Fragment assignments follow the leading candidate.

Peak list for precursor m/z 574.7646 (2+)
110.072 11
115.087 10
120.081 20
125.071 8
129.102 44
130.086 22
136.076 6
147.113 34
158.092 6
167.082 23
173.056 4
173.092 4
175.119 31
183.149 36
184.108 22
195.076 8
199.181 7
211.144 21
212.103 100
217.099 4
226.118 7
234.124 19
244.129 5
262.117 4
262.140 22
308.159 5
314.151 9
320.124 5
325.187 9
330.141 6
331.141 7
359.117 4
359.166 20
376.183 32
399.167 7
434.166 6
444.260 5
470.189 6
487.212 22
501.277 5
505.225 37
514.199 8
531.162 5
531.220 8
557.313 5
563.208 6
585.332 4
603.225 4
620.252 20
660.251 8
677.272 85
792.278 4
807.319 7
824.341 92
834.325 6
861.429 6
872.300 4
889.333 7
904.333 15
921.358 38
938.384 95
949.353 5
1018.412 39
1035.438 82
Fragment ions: 120.081 = imm(F), 129.102 = y1-H2O, 130.086 = y1-NH3, 147.113 = y1, 173.056 = int. GD, 183.149 = a2, 184.108 = int. PN-CO, 211.144 = b2, 212.103 = int. PN, 234.124 = int. NF-CO, 244.129 = y2-H2O, 262.117 = int. NF, 262.140 = y2, 308.159 = b3-NH3, 320.124 = int. FGD, 325.187 = b3, 359.117 = int. DEN, 376.183 = y3, 434.166 = int. NFGD, 487.212 = y4-H2O, 505.225 = y4, 531.220 = int. PNFGD, 603.225 = y5-NH3, 620.252 = y5, 660.251 = y6-NH3, 677.272 = y6, 807.319 = y7-NH3, 824.341 = y7, 921.358 = y8-NH3, 938.384 = y8, 1018.412 = y9-NH3, 1035.438 = y9
Best match: LPNFGDENDK
P(correct): 0.99
Monoisotopic mass: 1147.5146 Da | Cleavages seen: 9 of 9 | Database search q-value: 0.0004 | Precursor neutral mass: 1147.515 Da | Order taken from the database: none

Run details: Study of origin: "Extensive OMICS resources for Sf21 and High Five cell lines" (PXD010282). The study's record names Spodoptera frugiperda and Trichoplusia ni. Sample details: strain: Sf21; material: cells; extract: tryptic peptides, high pH reversed-phase prefractionated; method: MaxQuant Andromeda peak list, HCD FTMS. The sample was digested using trypsin. These are deconvoluted peaks, so an ion of higher charge, the precursor included, can appear at its 1+ m/z.